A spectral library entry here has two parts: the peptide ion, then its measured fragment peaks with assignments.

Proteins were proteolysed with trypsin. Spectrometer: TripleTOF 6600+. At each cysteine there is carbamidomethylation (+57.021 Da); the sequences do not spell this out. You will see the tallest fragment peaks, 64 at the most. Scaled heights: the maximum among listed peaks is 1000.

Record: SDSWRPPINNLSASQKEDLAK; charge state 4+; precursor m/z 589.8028
2154.127:1000 y19
2067.083:182 y18
1442.623:41
1417.726:318 y13
1397.493:39
1318.668:228
1167.621:137
1078.731:46
1078.574:182
1076.557:273 y10
1076.550:182
1045.499:91
989.530:91 y9
985.494:182
982.011:91
981.541:137
979.469:182
929.489:91
928.470:91
921.472:91 b8-H2O
918.482:163 y8
900.427:91
851.440:139
831.465:137 y7
757.058:182 y20³⁺
733.869:137
719.049:364
713.372:13
709.867:61
702.366:228
690.036:236
684.365:182
666.350:182
652.354:182 y12²⁺
632.280:182 b5
627.671:319 y17³⁺
583.628:273
539.283:26 y19⁴⁺
527.258:137 b9²⁺
503.293:137
458.170:182 b4-H2O
430.169:182
413.693:182 b7²⁺
405.195:182
331.240:91 y3
314.170:91
290.095:91 b3
280.113:137
246.162:91
242.190:91
209.093:91
203.063:773 b2
201.105:137
175.071:610 a2
157.059:228
147.114:137 y1
136.072:91
130.085:91 y1-NH3
130.064:91
129.101:137 y1-H2O
ID confidence: 0.99

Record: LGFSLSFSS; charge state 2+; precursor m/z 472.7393
1117.561:36
1089.558:34
1085.500:34
1053.449:34
960.549:34
934.024:34
873.406:79
831.490:40
831.398:79 y8
822.456:119
771.497:85
756.369:79 y7-H2O
752.391:86 b7
738.339:79
734.396:79 b7-H2O
730.408:79
692.374:79
688.425:159
658.408:121
605.329:79 b6
591.360:79
587.338:79
577.327:79
570.307:79
518.307:99 b5
500.291:119 b5-H2O
490.298:198
445.125:159
429.095:985
427.181:119 y4
397.223:79
387.211:247 b4-H2O
359.034:396
341.020:1000
300.162:79
258.138:119
217.090:79
207.113:119
193.082:435 y2
175.070:79 y2-H2O
171.116:79 b2
157.058:119
147.067:79
120.081:159 imm(F)
106.052:357 y1
ID confidence: 0.99